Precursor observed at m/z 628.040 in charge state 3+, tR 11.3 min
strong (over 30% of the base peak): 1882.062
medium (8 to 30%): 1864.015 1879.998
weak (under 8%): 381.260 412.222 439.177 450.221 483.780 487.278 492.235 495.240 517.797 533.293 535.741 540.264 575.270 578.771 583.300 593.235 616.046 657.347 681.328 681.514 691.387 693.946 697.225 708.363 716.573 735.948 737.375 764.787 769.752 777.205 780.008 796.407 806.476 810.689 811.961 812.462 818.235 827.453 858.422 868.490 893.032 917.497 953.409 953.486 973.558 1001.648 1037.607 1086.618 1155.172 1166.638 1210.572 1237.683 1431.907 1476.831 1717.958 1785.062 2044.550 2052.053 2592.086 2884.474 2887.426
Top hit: PGEKKKQLGAESKLQLK [0.99]
PTMs: none | Theoretical neutral mass: 1881.1047 Da | Intensity explained: 18% | Bonds covered: 10 of 16 | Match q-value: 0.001 | Protein: GPRIN family member 3 (Gprin3, A0ABK0LZG4) | Protein positions: 696-712 | Order not fixed by the main ion series: G2-K4, K5-Q7, S12-K13, L14-Q15
Peak identities: b4 (412.22) | b9^2+ (483.78) | y9^2+ (487.28) | b13^2+ (691.39) | y13^2+ (735.95) | b15^2+ (811.96) | b16^2+ (868.49) | y16^2+ (893.03) | y9 (973.56) | b10 (1037.61) | y10 (1086.62) | b11 (1166.64) | b14-H2O (1476.83) | b16-H2O (1717.96) | y16 (1785.06)

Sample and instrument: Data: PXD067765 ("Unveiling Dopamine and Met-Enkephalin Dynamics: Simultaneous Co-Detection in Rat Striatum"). The biological source of the sample is Rattus norvegicus. Recorded for this sample: material: striatal slice releasate; extract: C18 microbead capture. Digestion: none; peptides measured without protease treatment. The mass spectrometer was timsTOF Pro 2.